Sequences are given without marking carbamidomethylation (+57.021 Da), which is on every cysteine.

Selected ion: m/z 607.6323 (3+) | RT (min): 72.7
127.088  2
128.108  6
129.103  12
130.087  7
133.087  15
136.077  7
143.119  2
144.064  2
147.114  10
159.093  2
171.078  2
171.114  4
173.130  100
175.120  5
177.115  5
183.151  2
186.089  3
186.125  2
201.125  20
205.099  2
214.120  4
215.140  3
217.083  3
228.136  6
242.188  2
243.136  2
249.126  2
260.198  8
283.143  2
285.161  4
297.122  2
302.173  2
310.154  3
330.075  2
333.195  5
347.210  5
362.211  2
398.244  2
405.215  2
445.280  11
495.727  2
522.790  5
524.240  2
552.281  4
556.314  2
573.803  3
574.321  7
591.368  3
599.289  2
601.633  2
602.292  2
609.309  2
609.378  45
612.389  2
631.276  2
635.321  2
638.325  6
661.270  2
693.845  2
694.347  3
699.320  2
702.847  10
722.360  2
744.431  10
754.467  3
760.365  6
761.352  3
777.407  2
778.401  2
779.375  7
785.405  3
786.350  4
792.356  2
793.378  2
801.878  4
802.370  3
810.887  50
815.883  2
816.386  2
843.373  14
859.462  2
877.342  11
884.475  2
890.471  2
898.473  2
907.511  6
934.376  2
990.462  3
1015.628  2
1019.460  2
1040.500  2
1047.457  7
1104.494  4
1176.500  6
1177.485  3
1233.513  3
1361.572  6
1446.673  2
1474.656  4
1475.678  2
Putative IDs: {"SITDEERMDGLEGQLK": "very strong"}
Modifications: none; Molecular formula: C74H125N21O30S; Matched intensity: 51%; Backbone bonds with an ion: 11 of 15; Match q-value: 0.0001
Annotated peaks: 129.103: y1-H2O; 130.087: y1-NH3; 143.119: internal-GL-CO; 147.114: y1; 171.114: internal-GL; 173.130: a2; 186.089: internal-GQ; 201.125: b2; 215.140: internal-IT; 217.083: internal-TD; 242.188: y2-H2O; 243.136: internal-LE; 260.198: y2; 302.173: b3; 445.280: y4; 556.314: y5-H2O; 573.803: y10++; 574.321: y5; 601.633: prec-H2O+++; 638.325: y11++; 693.845: y12-H2O++; 694.347: y12-H2O++ M+1; 702.847: y12++; 744.431: y7; 760.365: y13++; 801.878: y14-H2O++; 802.370: y14-NH3++; 810.887: y14++; 859.462: y8

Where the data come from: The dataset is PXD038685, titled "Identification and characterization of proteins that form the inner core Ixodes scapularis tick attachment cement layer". Organisms in this study: Ixodes scapularis and Oryctolagus cuniculus. Sample conditions: extract: urea protein extract, trypsin digest. Protein digestion was performed with trypsin. Acquisition was done on Q Exactive HF.